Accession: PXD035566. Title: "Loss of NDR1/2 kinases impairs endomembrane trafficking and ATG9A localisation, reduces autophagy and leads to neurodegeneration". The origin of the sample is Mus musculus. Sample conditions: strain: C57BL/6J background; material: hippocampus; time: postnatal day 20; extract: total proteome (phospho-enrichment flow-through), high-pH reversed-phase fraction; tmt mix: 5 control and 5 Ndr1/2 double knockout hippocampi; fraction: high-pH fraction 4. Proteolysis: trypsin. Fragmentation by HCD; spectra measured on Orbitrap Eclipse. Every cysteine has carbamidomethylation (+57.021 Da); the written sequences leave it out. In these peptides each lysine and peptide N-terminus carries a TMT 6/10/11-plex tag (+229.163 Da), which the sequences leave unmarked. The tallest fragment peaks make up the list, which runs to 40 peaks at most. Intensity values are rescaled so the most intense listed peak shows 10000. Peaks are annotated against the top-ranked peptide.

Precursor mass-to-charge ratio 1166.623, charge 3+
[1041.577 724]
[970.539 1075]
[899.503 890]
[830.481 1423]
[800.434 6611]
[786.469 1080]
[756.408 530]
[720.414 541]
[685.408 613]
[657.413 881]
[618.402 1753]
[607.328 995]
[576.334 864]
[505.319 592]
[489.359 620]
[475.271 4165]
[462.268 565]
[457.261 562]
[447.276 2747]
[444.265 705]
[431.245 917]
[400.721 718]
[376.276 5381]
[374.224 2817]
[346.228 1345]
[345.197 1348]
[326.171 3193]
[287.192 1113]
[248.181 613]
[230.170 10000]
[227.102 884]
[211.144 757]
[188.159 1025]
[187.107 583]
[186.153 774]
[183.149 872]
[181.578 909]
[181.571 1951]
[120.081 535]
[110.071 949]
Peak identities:
- 376.276: y1
- 505.319: y2
- 618.402: y3
- 830.481: y5
- 287.192: b1
- 374.224: b2
- 475.271: b3
- 685.408: b5
- 800.434: b6
- 899.503: b7
- 970.539: b8
- 1041.577: b9
- 457.261: b3-H2O
- 346.228: a2
- 447.276: a3
- 657.413: a5
- 183.149: PL-CO internal
- 187.107: SV internal
- 211.144: PL internal
- 227.102: EP internal
- 326.171: PLD internal
- 230.170: intact tag
Rank 1: GSTPLDVAAASVMDNNELALALREPDLEK
Probability correct: 90%
Formula: C145[13C]8H255N37[15N]2O51S | Calculated mass: 3496.8489 Da | Bond coverage: 12 of 28 | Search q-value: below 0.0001 | Taxon: Mus musculus